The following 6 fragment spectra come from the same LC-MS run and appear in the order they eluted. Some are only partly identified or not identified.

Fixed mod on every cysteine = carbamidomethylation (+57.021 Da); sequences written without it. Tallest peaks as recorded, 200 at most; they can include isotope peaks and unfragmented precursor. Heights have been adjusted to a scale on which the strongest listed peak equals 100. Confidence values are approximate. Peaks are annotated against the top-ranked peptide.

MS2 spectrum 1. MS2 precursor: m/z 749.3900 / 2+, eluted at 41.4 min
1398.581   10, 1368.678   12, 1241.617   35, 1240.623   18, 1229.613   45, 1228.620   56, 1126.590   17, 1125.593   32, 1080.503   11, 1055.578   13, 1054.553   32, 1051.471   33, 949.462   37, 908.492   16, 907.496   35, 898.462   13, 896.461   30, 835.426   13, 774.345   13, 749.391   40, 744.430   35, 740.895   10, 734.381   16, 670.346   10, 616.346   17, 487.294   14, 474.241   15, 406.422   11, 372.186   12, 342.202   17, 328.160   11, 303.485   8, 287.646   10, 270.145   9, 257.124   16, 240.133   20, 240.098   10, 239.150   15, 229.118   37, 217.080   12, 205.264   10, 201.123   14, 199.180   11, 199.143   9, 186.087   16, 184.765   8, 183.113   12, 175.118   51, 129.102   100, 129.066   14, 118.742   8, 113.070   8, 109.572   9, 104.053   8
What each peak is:
175.12	y1
487.29	y4
616.35	y5
744.43	y6
907.50	y7
1054.55	y8
1125.59	y9
1240.62	y10
1368.68	y11
372.19	b3
239.15	b2-H2O
240.13	b2-NH3
908.49	y7 isotope
1126.59	y9 isotope
1241.62	y10 isotope
Likeliest peptide: KQDAFYKEQLAR picked at isotope +1
Reliability: very likely
Competing matches: n/a
PTMs: none | Elemental formula: C67H105N19O20 | Source protein: MICOS complex subunit MIC19 (CHCHD3, Q9NX63) | Residues: 136-147 | Residues the ladder does not order: Q9-A11

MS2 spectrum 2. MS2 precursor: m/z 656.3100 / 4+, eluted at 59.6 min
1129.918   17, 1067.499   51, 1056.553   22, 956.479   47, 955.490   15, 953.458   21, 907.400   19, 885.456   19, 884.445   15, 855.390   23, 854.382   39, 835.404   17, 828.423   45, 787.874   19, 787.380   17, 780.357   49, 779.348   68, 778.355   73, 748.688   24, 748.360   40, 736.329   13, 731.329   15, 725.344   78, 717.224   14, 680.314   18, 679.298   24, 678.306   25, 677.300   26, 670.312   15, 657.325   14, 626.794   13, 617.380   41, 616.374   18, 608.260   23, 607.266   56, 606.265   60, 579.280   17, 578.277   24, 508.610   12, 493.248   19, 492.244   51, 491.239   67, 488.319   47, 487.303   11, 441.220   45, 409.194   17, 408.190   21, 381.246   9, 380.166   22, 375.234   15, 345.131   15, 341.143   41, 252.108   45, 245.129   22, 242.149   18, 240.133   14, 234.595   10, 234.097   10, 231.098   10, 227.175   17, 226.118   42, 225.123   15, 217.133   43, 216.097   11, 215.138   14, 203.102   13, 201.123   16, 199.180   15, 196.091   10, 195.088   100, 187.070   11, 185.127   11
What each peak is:
441.22	y3
578.28	y4
725.34	y5
854.38	y6
953.46	y7
1067.50	y8
787.38	y12++
195.09	b2
252.11	b3
380.17	b4
234.10	b3-H2O
226.12	int PGA
341.14	int PGAD
408.19	int PFY
196.09	b2 isotope
579.28	y4 isotope
787.87	y12++ isotope
855.39	y6 isotope
Likeliest peptide: GHGQPGADAEKPFYVNVEFHHER picked at isotope +1
Reliability: toss-up
Competing matches: GHGQ(+0.98)PGADAEKPFYVNVEFHHER (long shot)
Either deamidation, or the instrument picked a heavier isotope.
Source protein: Breakpoint cluster region protein (BCR, P11274) | Residues: 164-186

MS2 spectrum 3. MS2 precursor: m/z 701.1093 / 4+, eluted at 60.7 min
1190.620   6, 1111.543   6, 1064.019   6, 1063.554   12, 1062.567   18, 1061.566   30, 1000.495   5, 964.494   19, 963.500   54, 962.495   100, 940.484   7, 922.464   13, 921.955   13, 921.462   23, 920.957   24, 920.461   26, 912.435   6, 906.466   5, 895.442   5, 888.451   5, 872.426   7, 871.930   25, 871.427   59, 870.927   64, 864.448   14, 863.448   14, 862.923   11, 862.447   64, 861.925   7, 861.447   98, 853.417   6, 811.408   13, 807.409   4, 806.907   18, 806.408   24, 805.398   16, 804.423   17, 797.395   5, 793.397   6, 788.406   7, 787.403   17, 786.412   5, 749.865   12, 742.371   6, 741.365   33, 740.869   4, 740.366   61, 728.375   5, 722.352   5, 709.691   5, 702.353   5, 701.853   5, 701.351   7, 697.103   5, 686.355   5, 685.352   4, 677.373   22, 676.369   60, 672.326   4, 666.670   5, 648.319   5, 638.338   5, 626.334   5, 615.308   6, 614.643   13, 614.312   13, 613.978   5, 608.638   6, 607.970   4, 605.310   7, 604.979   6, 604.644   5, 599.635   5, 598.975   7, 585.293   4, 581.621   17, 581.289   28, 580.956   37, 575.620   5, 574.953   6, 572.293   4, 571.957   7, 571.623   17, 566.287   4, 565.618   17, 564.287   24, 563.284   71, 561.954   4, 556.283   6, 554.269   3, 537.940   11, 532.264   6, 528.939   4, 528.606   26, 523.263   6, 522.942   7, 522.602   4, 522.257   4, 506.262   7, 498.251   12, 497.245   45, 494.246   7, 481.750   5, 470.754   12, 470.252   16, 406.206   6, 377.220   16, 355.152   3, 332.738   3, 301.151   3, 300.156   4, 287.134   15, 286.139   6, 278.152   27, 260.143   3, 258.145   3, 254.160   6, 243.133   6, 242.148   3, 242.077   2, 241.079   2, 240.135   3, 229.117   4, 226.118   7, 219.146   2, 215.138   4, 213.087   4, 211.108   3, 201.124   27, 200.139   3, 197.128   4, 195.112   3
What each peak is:
278.15	y2
377.22	y3
506.26	y4
563.28	y5
676.37	y6
804.42	y7
861.45	y8
962.50	y9
481.75	y9++
1061.57	y10
1190.62	y11
254.16	b2
497.25	b4
740.37	b6
811.41	b7
406.21	b7++
470.25	b8++
1111.54	b10
556.28	b10++
749.87	b14++
806.41	b15++
537.94	b15+++
870.93	b16++
580.96	b16+++
920.46	b17++
613.98	b17+++
666.67	b19+++
260.14	y2-H2O
786.41	y7-H2O
787.40	y7-NH3
722.35	b6-H2O
793.40	b7-H2O
797.40	b15-H2O++
861.93	b16-H2O++
200.14	int AK
201.12	int SL
211.11	int EV-H2O
215.14	int LE-CO
226.12	int PQ
229.12	int EV
240.14	int GSL-H2O
242.15	int QL
243.13	int LE
258.15	int GSL
286.14	int GEV
287.13	int TGQ
300.16	int LGE
301.15	int KGD
470.75	b8++ isotope
498.25	b4 isotope
564.29	y5 isotope
581.29	b16+++ isotope
581.62	b16+++ 2nd isotope
677.37	y6 isotope
741.37	b6 isotope
742.37	b6 2nd isotope
788.41	y7-NH3 isotope
806.91	b15++ isotope
807.41	b15++ 2nd isotope
862.45	y8 isotope
863.45	y8 2nd isotope
864.45	y8 3rd isotope
871.43	b16++ isotope
871.93	b16++ 2nd isotope
872.43	b16++ 3rd isotope
920.96	b17++ isotope
921.46	b17++ 2nd isotope
963.50	y9 isotope
1062.57	y10 isotope
Likeliest peptide: RPQDKDAKGDKDGSLEVTGQLGEVMK
Reliability: near certain
Competing matches: n/a
PTMs: none | Elemental formula: C116H197N35O43S | Precursor mass error: +2.0 ppm | Source protein: Lon protease homolog, mitochondrial (LONP1, P36776) | Residues: 786-811 | Residues the ladder does not order: R1-P2, Q3-D4, K5-D6, G9-D10, K11-S14, M25-K26

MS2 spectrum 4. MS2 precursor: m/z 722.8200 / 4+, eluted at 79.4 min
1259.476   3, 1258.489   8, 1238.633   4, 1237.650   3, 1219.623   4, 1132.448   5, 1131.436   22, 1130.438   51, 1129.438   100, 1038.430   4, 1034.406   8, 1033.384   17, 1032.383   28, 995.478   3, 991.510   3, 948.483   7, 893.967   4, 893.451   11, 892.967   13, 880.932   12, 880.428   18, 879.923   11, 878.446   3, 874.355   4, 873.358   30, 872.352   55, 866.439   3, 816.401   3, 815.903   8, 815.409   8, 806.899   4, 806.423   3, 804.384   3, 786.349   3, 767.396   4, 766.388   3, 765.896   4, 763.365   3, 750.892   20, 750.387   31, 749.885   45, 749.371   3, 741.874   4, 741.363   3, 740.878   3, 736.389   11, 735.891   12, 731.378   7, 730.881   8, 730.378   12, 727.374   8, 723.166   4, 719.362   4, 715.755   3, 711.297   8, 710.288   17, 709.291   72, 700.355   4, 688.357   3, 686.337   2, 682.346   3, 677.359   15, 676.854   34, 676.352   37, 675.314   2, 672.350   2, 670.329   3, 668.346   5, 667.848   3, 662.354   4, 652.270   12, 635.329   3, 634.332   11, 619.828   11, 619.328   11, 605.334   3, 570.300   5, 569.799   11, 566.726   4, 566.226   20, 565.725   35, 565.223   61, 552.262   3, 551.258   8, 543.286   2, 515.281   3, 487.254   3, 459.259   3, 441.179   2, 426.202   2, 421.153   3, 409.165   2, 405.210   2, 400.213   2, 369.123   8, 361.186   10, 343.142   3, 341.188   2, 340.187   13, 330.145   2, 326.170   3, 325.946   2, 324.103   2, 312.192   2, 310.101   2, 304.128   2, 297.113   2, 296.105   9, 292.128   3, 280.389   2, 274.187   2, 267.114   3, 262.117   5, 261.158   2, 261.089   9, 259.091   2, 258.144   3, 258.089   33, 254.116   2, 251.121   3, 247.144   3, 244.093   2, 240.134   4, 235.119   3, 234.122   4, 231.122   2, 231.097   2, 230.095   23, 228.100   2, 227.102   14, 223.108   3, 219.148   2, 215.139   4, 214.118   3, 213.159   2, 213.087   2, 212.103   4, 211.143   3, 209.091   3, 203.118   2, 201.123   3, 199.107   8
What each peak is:
405.21	y3
652.27	y5
709.29	y6
872.35	y7
1032.38	y8
1129.44	y9
565.22	y9++
1258.49	y10
258.14	b2
515.28	b4
878.45	b7
991.51	b8
569.80	b9++
1237.65	b10
619.33	b10++
676.35	b11++
749.89	b12++
815.41	b13++
879.92	b14++
240.13	b2-H2O
634.33	b5-H2O
487.25	b8-H2O++
667.85	b11-NH3++
740.88	b12-H2O++
741.36	b12-NH3++
806.90	b13-NH3++
199.11	int PE-CO
209.09	int PE-H2O
213.09	int TE-H2O
214.12	int VN
219.15	int FV-CO
227.10	int PE
230.10	int PC-CO
231.10	int TE
234.12	int NF-CO
235.12	int HP
247.14	int FV
258.09	int PC
259.09	int EE
261.09	int ME
261.16	int IF
262.12	int NF
296.11	int CY-CO
324.10	int CY
340.19	int PEI
361.19	int FVN
421.15	int PCY
341.19	int PEI isotope
565.73	y9++ isotope
566.23	y9++ 2nd isotope
566.73	y9++ 3rd isotope
570.30	b9++ isotope
619.83	b10++ isotope
668.35	b11-NH3++ isotope
676.85	b11++ isotope
677.36	b11++ 2nd isotope
710.29	y6 isotope
711.30	y6 2nd isotope
750.39	b12++ isotope
750.89	b12++ 2nd isotope
873.36	y7 isotope
874.36	y7 2nd isotope
880.43	b14++ isotope
880.93	b14++ 2nd isotope
1033.38	y8 isotope
1130.44	y9 isotope
1131.44	y9 2nd isotope
1132.45	y9 3rd isotope
Likeliest peptide: KEEKHPEIFVNFMEPCYGSCTER picked at isotope +1
Reliability: very likely
Competing matches: n/a
PTMs: only the fixed ones | Elemental formula: C125H187N33O40S3 | Source protein: Nuclear pore complex protein Nup214 (NUP214, P35658) | Residues: 279-301 | Residues the ladder does not order: K1-E2, E3-K4, H5-E7, S19-C20, T21-R23

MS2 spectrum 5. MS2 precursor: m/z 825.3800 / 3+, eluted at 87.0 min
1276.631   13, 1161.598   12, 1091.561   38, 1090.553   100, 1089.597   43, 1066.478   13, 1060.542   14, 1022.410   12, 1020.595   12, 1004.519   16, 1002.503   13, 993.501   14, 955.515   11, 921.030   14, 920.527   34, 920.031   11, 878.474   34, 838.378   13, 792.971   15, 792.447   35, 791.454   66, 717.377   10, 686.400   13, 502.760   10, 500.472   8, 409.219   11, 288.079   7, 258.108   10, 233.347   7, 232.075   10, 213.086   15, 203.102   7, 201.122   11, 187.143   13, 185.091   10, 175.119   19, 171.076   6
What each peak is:
175.12	y1
409.22	y3
791.45	y7
878.47	y8
993.50	y9
1090.55	y10
1161.60	y11
1276.63	y12
185.09	int SP
213.09	int PD
1091.56	y10 isotope
Likeliest peptide: N(+0.98)CDKGQSFFIDAPDSPATLAYR
Reliability: toss-up
Competing matches: NCDKGQ(+0.98)SFFIDAPDSPATLAYR (toss-up)
The doubt is over which residue is modified.
Source protein: Cytosolic Fe-S cluster assembly factor NUBP1 (NUBP1, P53384) | Residues: 276-297

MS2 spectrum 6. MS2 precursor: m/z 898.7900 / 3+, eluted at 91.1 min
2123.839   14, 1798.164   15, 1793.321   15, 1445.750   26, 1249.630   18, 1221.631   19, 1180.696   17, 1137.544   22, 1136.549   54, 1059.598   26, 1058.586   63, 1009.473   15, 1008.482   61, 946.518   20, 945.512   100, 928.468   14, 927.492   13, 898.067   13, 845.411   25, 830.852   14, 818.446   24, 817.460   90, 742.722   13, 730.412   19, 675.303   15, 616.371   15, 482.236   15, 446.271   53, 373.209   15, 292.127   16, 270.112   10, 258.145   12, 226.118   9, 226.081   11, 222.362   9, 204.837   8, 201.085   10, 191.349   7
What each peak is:
446.27	y4
616.37	y6
730.41	y7
817.46	y8
945.51	y9
1058.59	y10
1445.75	y14
845.41	b7
1008.48	b8
1136.55	b9
1249.63	b10
927.49	y9-H2O
928.47	y9-NH3
1221.63	a10
258.15	int LGS
946.52	y9 isotope
1059.60	y10 isotope
1137.54	b9 isotope
Likeliest peptide: EDRPISFYQLGSN(+0.98)QLQSNAVSLAR
Reliability: toss-up
Competing matches: EDRPISFYQLGSNQLQSNAVSLAR picked at isotope +1 (long shot); EDRPISFYQLGSNQ(+0.98)LQSNAVSLAR (long shot)
Source protein: Arf-GAP with SH3 domain, ANK repeat and PH domain-containing protein 2 (ASAP2, O43150) | Residues: 717-740

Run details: Source organism: Homo sapiens. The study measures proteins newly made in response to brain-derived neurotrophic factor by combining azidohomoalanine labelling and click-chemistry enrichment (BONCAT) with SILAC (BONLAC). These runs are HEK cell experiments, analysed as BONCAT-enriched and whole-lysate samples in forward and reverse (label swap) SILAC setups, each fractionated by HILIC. Sample details: material: cultured cells; fraction: HILIC fraction 13. Digestion of the proteins employed trypsin. The technique used to fragment the peptides was HCD.